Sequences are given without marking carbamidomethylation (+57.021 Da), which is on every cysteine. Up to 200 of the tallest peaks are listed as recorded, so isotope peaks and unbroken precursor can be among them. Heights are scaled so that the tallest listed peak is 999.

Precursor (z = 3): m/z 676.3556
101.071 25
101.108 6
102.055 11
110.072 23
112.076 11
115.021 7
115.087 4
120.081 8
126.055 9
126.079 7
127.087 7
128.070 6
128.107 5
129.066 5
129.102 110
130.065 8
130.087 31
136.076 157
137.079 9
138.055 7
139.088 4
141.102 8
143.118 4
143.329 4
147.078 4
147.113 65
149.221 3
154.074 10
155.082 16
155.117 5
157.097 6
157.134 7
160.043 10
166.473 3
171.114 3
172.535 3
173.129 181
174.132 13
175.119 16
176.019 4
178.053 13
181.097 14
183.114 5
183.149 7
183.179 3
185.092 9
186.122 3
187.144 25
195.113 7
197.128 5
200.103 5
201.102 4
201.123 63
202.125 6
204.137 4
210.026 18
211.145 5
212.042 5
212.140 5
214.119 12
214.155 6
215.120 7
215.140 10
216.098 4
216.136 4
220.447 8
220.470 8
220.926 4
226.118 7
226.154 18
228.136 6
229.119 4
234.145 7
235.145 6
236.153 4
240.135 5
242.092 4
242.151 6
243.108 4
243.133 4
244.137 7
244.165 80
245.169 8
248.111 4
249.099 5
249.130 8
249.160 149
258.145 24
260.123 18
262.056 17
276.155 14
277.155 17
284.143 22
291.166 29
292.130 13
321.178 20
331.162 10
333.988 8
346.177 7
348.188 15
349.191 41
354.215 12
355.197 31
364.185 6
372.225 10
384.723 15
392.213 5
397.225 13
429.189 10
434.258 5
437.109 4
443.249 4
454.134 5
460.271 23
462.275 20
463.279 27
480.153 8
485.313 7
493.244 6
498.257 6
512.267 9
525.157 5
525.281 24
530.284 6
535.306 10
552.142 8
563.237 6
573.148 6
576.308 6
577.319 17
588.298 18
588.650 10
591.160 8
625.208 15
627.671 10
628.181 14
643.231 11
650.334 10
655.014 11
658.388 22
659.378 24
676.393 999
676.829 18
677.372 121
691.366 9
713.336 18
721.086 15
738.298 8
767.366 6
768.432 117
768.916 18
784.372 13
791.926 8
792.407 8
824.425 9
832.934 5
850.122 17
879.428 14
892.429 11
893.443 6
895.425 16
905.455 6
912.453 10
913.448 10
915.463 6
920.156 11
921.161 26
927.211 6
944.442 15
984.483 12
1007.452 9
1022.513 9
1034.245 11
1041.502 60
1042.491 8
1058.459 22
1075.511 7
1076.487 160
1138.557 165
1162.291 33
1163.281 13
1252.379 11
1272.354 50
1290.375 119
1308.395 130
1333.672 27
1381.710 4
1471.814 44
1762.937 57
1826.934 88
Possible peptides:
  TVYQHQK[+27.9949]AM[+15.9949]KPWIQPK | very low
Measured neutral mass: 2026.045 Da
Identified fragments: imm Q 101.071; imm K 101.108; imm H 110.072; y1-H2O+ 129.102; y1-NH3+ 130.087; imm Y 136.076; imm Y isotope 137.079; y1+ 147.113; a2+ 173.129; a2+ isotope 174.132; b2-H2O+ 183.114; b2+ 201.123; b2+ isotope 202.125; y2-H2O+ 226.154; y2+ 244.165; y2+ isotope 245.169; b3-H2O+ 346.177; y3-H2O+ 354.215; y3-NH3+ 355.197; b3+ 364.185; y3+ 372.225; y6++ 384.723; internal PWI 397.225; internal YQH 429.189; y4+ 485.313; internal PWIQ 525.281; y11-NH3++ 691.366; y6+ 768.432; y14-NH3++ 905.455; b7+ 913.448; b8+ 984.483; y12-CH4SO+ 1471.814; y14-CH4SO+ 1762.937; y14+ 1826.934

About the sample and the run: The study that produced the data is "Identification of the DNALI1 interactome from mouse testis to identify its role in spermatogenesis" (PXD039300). The sample is from Mus musculus. The sample: material: testis; genotype: wild type; treatment: anti-DNALI1 immunoprecipitation; extract: anti-DNALI1 immunoprecipitate; method: Orbitrap Fusion HCD DDA. Digestion enzyme: trypsin. Fragment m/z values are singly charged equivalents where a charge could be assigned, and as recorded otherwise.